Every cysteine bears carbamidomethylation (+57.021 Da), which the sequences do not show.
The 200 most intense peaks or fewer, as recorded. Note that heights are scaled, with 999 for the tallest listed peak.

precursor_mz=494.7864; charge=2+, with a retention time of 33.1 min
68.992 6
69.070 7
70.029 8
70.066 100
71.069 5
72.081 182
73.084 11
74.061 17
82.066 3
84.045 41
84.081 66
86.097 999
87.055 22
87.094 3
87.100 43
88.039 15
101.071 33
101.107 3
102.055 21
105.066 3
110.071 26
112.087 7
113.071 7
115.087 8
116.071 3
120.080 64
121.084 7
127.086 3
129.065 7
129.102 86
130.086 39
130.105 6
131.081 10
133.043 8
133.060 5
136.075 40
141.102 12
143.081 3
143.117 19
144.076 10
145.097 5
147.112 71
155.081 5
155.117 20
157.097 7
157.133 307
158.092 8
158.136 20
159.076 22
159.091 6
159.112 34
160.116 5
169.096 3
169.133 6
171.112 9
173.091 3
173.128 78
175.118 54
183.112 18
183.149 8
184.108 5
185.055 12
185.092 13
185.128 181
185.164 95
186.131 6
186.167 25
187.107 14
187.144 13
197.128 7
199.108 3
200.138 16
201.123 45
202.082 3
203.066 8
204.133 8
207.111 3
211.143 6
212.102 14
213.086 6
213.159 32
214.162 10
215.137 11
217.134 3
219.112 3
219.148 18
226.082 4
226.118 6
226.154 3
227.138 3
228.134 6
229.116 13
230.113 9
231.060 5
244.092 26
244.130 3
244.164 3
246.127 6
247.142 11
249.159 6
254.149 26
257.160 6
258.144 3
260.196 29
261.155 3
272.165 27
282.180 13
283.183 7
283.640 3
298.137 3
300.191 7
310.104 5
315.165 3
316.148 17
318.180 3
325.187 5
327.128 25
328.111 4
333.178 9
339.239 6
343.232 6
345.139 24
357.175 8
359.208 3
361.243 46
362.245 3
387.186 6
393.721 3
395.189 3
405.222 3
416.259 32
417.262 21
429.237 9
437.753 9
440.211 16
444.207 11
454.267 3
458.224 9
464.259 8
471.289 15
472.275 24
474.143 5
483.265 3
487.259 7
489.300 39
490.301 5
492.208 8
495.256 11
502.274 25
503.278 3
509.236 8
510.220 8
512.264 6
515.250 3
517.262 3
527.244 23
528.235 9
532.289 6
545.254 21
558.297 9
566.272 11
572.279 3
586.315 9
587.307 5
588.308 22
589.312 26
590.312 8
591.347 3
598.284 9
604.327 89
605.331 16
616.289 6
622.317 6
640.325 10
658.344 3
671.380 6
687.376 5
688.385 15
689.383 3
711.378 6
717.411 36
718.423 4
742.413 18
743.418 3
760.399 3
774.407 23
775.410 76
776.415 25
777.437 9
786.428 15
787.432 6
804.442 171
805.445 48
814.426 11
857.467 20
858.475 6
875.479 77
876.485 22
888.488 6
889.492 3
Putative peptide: LASLDQTLK 99%
Modifications: none
Molecular formula: C43H77N11O15
Mass error: -1.8 ppm
Share of listed intensity explained: 63%
Backbone bonds with an ion: 8 of 8
Precursor neutral mass: 987.558 Da
Order not shown by the fragments: none
Annotated peaks: 147.11: y1+, 260.20: y2+, 361.24: y3+, 489.30: y4+, 604.33: y5+, 717.41: y6+, 359.21: y6++, 804.44: y7+, 875.48: y8+, 185.13: b2+, 129.10: y1-H2O+, 130.09: y1-NH3+, 343.23: y3-H2O+, 471.29: y4-H2O+, 472.28: y4-NH3+, 586.32: y5-H2O+, 786.43: y7-H2O+, 393.72: y7-H2O++, 857.47: y8-H2O+, 429.24: y8-H2O++, 254.15: b3-H2O+, 157.13: a2+, 244.16: a3+, 131.08: int AS-CO, 159.08: int AS, 173.13: int SL-CO, 183.11: int SL-H2O, 187.14: int TL-CO, 197.13: int TL-H2O, 201.12: int SL, 212.10: int QT-H2O, 215.14: int TL, 229.12: int LD, 230.11: int QT, 244.09: int DQ, 298.14: int SLD-H2O, 316.15: int SLD, 327.13: int DQT-H2O, 345.14: int DQT, 357.18: int LDQ, 387.19: int ASLD, 444.21: int SLDQ, 458.22: int LDQT, 74.06: immonium T, 84.05: immonium Q-NH3, 84.08: immonium K-NH3, 86.10: immonium L/I, 88.04: immonium D, 101.07: immonium Q, 101.11: immonium K, 87.10: immonium L/I M+1, 130.11: y1-H2O+ M+1, 158.14: a2+ M+1, 186.13: b2+ M+1, 362.25: y3+ M+1, 490.30: y4+ M+1, 605.33: y5+ M+1, 787.43: y7-H2O+ M+1, 805.45: y7+ M+1, 858.48: y8-H2O+ M+1, 876.49: y8+ M+1

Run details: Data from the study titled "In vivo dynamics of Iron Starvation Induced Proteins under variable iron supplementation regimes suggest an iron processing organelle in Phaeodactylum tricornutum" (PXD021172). The sample was prepared from Phaeodactylum tricornutum. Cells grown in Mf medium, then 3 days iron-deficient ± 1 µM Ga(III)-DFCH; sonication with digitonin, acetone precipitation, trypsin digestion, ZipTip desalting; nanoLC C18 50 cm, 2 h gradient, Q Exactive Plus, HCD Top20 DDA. Experimental condition: material: cells. Cleavage enzyme: trypsin. What were the spectra measured on? Q Exactive Plus.